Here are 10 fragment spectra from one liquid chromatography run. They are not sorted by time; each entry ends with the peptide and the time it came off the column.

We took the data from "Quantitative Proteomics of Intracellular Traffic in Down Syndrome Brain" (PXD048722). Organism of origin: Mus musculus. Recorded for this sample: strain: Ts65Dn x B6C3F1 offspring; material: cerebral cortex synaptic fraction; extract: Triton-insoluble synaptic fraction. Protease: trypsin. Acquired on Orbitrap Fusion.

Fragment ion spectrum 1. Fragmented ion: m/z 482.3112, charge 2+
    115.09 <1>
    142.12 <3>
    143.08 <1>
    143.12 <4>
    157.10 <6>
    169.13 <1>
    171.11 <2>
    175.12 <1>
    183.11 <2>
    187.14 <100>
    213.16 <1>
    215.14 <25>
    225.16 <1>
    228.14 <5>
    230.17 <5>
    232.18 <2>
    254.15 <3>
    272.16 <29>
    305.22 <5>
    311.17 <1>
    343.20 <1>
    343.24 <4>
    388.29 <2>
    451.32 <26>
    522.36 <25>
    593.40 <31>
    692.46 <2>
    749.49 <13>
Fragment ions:
m/z 451.32: y1+ +K(+304.21)
m/z 522.36: y2+ +A
m/z 593.40: y3+ +A
m/z 692.46: y4+ +V
m/z 749.49: y5+ +G
m/z 215.14: b2+ +TI
m/z 272.16: b3+ +G
m/z 254.15: b3-H2O+
m/z 187.14: a2+
m/z 115.09: AA-CO internal
m/z 143.08: AA internal
m/z 143.12: IG-CO internal
m/z 157.10: GV internal
m/z 171.11: IG internal
m/z 228.14: GVA internal
m/z 305.22: intact tag
Interpretation: TIGVAAK(+304.21) [secure, 98%]
Retention time: 54.4 min

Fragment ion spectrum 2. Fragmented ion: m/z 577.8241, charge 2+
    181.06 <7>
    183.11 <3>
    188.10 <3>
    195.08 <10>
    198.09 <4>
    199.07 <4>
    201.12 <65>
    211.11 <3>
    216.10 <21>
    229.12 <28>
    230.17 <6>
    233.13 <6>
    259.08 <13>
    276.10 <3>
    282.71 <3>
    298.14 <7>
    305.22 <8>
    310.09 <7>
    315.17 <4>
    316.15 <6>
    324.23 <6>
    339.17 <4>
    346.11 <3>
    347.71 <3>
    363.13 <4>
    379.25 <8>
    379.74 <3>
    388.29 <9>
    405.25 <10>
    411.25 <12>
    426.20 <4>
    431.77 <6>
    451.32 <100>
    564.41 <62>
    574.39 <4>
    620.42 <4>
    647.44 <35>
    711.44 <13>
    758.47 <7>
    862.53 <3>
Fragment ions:
m/z 451.32: y1+ +K(+304.21)
m/z 564.41: y2+ +L
m/z 711.44: y3+ +M(+15.99)
m/z 229.12: b2+ +DL
m/z 316.15: b3+ +S
m/z 647.44: y3-CH4SO+
m/z 862.53: y5-CH4SO+
m/z 211.11: b2-H2O+
m/z 298.14: b3-H2O+
m/z 426.20: b4-H2O+
m/z 201.12: a2+
m/z 188.10: SQ-CO internal
m/z 198.09: SQ-H2O internal
m/z 216.10: SQ internal
m/z 276.10: QM(+15.99) internal
m/z 363.13: SQM(+15.99) internal
m/z 305.22: intact tag
Interpretation: DLSQM(+15.99)LK(+304.21) [secure, 98%]
Retention time: 76.8 min

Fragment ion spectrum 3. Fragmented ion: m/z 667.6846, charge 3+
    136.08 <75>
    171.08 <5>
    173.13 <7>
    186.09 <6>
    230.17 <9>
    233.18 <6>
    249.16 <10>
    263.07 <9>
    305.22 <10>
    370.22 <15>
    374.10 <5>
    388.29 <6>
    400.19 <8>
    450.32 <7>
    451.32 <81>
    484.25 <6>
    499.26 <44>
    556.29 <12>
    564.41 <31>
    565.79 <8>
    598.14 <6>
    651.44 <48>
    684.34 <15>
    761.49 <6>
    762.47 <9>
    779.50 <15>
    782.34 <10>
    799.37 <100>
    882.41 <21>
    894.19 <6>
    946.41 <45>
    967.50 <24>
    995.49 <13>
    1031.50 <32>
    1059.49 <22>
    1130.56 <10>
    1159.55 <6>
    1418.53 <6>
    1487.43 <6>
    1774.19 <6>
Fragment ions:
m/z 451.32: y1+ +K(+304.21)
m/z 564.41: y2+ +L
m/z 651.44: y3+ +S
m/z 779.50: y4+ +Q
m/z 370.22: b3+ +RNV
m/z 499.26: b4+ +E
m/z 556.29: b5+ +G
m/z 684.34: b6+ +Q
m/z 799.37: b7+ +D
m/z 400.19: b7++
m/z 946.41: b8+ +M(+15.99)
m/z 1059.49: b9+ +L
m/z 761.49: y4-H2O+
m/z 762.47: y4-NH3+
m/z 782.34: b7-NH3+
m/z 882.41: b8-CH4SO+
m/z 995.49: b9-CH4SO+
m/z 1031.50: a9+
m/z 186.09: GQ internal
m/z 263.07: DM(+15.99) internal
m/z 136.08: imm(Y)
m/z 305.22: intact tag
Interpretation: RNVEGQDM(+15.99)LYQSLK(+304.21) [secure, 99%]
Retention time: 84.0 min

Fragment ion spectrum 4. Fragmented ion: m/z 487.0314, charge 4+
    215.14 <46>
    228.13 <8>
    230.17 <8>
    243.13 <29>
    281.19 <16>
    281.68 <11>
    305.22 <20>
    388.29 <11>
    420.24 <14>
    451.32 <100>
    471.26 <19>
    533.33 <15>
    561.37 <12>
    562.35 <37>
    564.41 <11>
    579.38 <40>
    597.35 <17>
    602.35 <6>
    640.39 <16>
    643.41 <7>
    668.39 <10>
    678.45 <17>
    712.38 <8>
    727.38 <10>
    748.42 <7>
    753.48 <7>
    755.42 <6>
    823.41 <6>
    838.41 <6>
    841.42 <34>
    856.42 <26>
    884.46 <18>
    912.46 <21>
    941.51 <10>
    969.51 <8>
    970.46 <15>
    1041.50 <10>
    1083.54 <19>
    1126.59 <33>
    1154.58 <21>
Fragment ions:
m/z 451.32: y1+ +K(+304.21)
m/z 579.38: y2+ +Q
m/z 678.45: y3+ +V
m/z 243.13: b2+ +LE
m/z 856.42: b7+
m/z 969.51: b8+ +L
m/z 1083.54: b9+ +N
m/z 1154.58: b10+ +A
m/z 561.37: y2-H2O+
m/z 562.35: y2-NH3+
m/z 281.68: y2-NH3++
m/z 838.41: b7-H2O+
m/z 215.14: a2+
m/z 941.51: a8+
m/z 1126.59: a10+
m/z 228.13: NL internal
m/z 305.22: intact tag
Interpretation: LEEDVRNLNAIVQK(+304.21) [secure, 99%]
Retention time: 111.6 min

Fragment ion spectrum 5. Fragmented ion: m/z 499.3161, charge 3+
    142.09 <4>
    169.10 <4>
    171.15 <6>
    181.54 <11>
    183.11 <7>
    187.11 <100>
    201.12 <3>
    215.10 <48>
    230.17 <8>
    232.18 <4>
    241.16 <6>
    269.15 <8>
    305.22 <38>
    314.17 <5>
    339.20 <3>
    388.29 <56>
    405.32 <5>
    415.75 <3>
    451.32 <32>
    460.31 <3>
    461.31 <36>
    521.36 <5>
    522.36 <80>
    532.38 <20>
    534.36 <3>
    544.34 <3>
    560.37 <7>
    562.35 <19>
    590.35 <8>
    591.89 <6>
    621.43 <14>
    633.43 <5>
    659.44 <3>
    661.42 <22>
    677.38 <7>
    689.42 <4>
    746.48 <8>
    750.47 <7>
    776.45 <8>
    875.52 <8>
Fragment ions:
m/z 451.32: y1+ +K(+304.21)
m/z 522.36: y2+ +A
m/z 621.43: y3+ +V
m/z 750.47: y4+ +E
m/z 591.89: y5++ +K(+304.21)
m/z 215.10: b2+ +DV
m/z 314.17: b3+ +V
m/z 746.48: b4+ +K(+304.21)
m/z 875.52: b5+ +E
m/z 187.11: a2+
m/z 532.38: VK(+304.21) internal
m/z 534.36: K(+304.21)E-CO internal
m/z 544.34: K(+304.21)E-H2O internal
m/z 562.35: K(+304.21)E internal
m/z 661.42: VK(+304.21)E internal
m/z 305.22: intact tag
Interpretation: DVVK(+304.21)EVAK(+304.21) [secure, 99%]
Retention time: 72.4 min

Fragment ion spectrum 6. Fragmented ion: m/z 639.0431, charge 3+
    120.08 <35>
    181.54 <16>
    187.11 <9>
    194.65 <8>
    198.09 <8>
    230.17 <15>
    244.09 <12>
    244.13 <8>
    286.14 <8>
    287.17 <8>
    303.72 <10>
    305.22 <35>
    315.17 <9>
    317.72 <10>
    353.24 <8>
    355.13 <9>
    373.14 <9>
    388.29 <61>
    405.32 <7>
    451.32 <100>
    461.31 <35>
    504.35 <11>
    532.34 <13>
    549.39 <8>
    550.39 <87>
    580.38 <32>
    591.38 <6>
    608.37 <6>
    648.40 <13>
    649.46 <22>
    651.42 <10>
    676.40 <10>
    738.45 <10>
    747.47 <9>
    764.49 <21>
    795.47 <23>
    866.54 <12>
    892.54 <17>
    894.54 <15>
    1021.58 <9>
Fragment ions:
m/z 451.32: y1+ +K(+304.21)
m/z 550.39: y2+ +V
m/z 649.46: y3+ +V
m/z 764.49: y4+ +D
m/z 892.54: y6+ +GA
m/z 1021.58: y7+ +E
m/z 580.38: b2+ +FK(+304.21)
m/z 651.42: b3+ +A
m/z 738.45: b4+ +S
m/z 795.47: b5+ +G
m/z 894.54: b6+ +V
m/z 866.54: a6+
m/z 244.09: GAD internal
m/z 244.13: SGV internal
m/z 286.14: GVE internal
m/z 315.17: ASGV internal
m/z 373.14: EGAD internal
m/z 504.35: K(+304.21)A internal
m/z 591.38: K(+304.21)AS internal
m/z 648.40: K(+304.21)ASG internal
m/z 120.08: imm(F)
m/z 305.22: intact tag
Interpretation: FK(+304.21)ASGVEGADVVK(+304.21) [secure, 99%]
Retention time: 87.4 min

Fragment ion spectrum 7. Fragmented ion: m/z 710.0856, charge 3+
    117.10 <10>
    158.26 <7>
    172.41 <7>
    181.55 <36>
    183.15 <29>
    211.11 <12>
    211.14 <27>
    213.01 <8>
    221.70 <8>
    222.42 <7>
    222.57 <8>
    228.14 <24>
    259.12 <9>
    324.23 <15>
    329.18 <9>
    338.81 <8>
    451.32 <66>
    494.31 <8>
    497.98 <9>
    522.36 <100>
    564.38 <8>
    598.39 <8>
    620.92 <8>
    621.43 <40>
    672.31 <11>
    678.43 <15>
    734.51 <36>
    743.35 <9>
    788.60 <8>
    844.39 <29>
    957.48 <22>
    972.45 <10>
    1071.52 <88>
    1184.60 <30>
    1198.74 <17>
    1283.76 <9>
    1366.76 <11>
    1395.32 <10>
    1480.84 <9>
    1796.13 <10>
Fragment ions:
m/z 451.32: y1+ +K(+304.21)
m/z 522.36: y2+ +A
m/z 621.43: y3+ +V
m/z 734.51: y4+ +L
m/z 228.14: b2+ +VQ
m/z 329.18: b3+ +T
m/z 1071.52: b10+
m/z 1184.60: b11+ +L
m/z 211.11: b2-NH3+
m/z 183.15: LP-CO internal
m/z 211.14: LP internal
m/z 324.23: LPI internal
Interpretation: VQTASGQRQDLPILVAK(+304.21) [secure, 99%]
Retention time: 117.1 min

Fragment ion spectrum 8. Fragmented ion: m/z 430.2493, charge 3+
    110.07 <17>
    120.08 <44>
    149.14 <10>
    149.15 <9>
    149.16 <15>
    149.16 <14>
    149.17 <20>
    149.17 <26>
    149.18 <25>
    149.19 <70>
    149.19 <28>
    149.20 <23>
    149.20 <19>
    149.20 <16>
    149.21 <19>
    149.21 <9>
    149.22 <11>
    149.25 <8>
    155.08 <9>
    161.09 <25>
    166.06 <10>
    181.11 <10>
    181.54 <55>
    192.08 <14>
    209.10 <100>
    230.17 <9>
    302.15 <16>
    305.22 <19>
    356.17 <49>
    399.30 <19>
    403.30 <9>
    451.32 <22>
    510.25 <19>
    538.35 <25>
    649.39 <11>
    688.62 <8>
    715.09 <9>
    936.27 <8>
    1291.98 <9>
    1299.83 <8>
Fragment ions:
m/z 451.32: y1+ +K(+304.21)
m/z 538.35: y2+ +S
m/z 209.10: b2+ +AH
m/z 356.17: b3+ +F
m/z 510.25: b5+ +PG
m/z 649.39: y3-NH3+
m/z 181.11: a2+
m/z 302.15: FPG internal
m/z 110.07: imm(H)
m/z 120.08: imm(F)
m/z 305.22: intact tag
Interpretation: AHFPGLQSK(+304.21) [secure, 99%]
Retention time: 70.8 min

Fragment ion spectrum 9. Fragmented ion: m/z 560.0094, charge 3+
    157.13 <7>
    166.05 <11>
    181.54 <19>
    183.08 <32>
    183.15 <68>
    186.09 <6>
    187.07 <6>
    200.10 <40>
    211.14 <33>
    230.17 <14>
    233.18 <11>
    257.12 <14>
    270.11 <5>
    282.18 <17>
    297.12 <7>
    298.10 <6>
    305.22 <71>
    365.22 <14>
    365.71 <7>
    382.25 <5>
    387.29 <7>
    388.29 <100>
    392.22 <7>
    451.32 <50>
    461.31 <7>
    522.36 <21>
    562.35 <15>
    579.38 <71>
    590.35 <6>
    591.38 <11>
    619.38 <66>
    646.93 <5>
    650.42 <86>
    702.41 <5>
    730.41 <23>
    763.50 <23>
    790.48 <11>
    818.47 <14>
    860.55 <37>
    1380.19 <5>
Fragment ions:
m/z 451.32: y1+ +K(+304.21)
m/z 522.36: y2+ +A
m/z 579.38: y3+ +G
m/z 650.42: y4+ +A
m/z 763.50: y5+ +L
m/z 860.55: y6+ +P
m/z 646.93: y7++ +K(+304.21)
m/z 200.10: b2+ +AQ
m/z 257.12: b3+ +G
m/z 818.47: b5+ +EK(+304.21)
m/z 562.35: y3-NH3+
m/z 183.08: b2-NH3+
m/z 790.48: a5+
m/z 183.15: PL-CO internal
m/z 186.09: QG internal
m/z 187.07: GE internal
m/z 211.14: PL internal
m/z 282.18: PLA internal
m/z 619.38: GEK(+304.21) internal
m/z 305.22: intact tag
Interpretation: AQGEK(+304.21)PLAGAK(+304.21) [secure, 99%]
Retention time: 58.6 min

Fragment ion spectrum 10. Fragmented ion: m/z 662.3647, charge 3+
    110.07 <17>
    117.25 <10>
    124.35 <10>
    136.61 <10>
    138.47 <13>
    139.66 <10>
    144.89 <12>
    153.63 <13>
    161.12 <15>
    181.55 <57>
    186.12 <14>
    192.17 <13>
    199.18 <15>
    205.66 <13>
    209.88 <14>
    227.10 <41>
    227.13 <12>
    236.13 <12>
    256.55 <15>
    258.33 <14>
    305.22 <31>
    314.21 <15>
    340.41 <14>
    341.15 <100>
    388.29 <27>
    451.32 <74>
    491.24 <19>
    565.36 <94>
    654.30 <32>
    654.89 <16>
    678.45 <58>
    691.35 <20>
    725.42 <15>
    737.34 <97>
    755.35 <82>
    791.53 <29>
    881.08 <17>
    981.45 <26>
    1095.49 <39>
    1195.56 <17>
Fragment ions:
m/z 451.32: y1+ +K(+304.21)
m/z 565.36: y2+ +N
m/z 678.45: y3+ +L
m/z 791.53: y4+ +I
m/z 654.30: b6+
m/z 755.35: b7+ +T
m/z 981.45: b9+ +PE
m/z 1095.49: b10+ +N
m/z 491.24: b5-CH4SO+
m/z 691.35: b7-CH4SO+
m/z 737.34: b7-H2O+
m/z 227.10: PE internal
m/z 341.15: PEN internal
m/z 110.07: imm(H)
m/z 305.22: intact tag
Interpretation: M(+15.99)VHGNVTPENVILNK(+304.21) [secure, 98%]
Retention time: 102.3 min